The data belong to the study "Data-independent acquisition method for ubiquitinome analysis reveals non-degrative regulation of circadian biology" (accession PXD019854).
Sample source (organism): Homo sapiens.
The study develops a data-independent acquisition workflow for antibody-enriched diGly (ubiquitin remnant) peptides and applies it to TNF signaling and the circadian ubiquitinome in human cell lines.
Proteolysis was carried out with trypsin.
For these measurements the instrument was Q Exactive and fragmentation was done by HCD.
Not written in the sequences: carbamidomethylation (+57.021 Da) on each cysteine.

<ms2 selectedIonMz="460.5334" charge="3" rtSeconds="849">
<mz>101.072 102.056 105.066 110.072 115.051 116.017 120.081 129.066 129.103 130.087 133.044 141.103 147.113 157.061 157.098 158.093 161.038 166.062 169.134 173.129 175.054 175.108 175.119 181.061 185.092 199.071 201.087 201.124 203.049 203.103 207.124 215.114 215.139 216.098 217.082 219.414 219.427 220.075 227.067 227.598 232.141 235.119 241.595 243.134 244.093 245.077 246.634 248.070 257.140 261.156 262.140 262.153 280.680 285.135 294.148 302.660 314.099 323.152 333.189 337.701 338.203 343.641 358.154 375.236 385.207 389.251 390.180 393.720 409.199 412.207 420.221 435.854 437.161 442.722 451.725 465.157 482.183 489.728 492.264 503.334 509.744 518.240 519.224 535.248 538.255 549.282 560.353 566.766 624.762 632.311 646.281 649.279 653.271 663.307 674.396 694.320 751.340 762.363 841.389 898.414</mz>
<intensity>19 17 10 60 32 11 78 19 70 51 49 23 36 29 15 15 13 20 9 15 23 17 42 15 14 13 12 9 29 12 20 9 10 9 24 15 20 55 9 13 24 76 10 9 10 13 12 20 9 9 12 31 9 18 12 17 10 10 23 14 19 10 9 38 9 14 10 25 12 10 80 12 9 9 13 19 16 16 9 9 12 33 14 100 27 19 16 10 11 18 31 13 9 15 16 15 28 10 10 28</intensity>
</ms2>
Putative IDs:
#1 CSPHFSDCK[GG]K (0.99)
Modified residues: a diglycine remnant of ubiquitin on K9 | Elemental formula: C56H86N18O19S2 | Intensity explained: 27% | Bonds covered: 7 of 9 | Species: Homo sapiens
Peaks accounted for: imm(H) 110.072; imm(F) 120.081; y1-H2O 129.103; y1-NH3 130.087; a1 133.044; y1 147.113; a2 220.075; b4^2+ 241.595; b2 248.070; y2 389.251; b4 482.183; y7^2+ 518.240; y3 549.282; y8^2+ 566.766; y5 751.340; y6 898.414